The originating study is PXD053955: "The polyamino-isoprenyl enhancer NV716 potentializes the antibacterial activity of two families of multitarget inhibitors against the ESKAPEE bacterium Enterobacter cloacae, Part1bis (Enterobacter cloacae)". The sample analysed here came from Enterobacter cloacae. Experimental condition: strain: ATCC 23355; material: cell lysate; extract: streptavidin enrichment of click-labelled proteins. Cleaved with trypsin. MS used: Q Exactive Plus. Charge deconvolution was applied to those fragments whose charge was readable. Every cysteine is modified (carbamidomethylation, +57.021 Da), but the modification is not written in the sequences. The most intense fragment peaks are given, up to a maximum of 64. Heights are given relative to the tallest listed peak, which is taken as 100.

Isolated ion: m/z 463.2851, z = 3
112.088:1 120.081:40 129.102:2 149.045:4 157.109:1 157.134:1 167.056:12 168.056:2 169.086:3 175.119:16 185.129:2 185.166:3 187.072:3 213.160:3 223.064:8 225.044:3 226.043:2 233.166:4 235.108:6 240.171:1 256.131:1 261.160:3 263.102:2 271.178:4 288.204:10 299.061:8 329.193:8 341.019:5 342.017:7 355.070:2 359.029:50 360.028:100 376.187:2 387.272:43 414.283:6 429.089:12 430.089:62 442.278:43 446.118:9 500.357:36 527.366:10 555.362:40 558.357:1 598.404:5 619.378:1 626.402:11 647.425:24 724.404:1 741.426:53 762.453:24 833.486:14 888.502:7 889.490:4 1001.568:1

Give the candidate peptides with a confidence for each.
RTALLADFLVLR
Confidence in the match: 99%

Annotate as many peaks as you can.
112.09 = R-NH3 immonium, 120.08 = F immonium, 157.11 = y1-H2O, 157.13 = internal AL-CO, 175.12 = y1, 185.13 = internal AL, 185.17 = internal LV-CO, 187.07 = internal AD, 213.16 = internal LV, 233.17 = internal FL-CO, 235.11 = internal DF-CO, 261.16 = internal FL, 263.10 = internal DF, 271.18 = y2-NH3, 288.20 = y2, 329.19 = b3, 376.19 = internal DFL, 387.27 = y3, 414.28 = a4, 442.28 = b4, 500.36 = y4, 527.37 = a5, 555.36 = b5, 598.40 = a6, 626.40 = b6, 647.43 = y5, 724.40 = b7-NH3, 741.43 = b7, 762.45 = y6, 833.49 = y7, 888.50 = b8

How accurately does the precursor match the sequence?
Theoretical m/z = 463.2855, thus error = -0.9 ppm.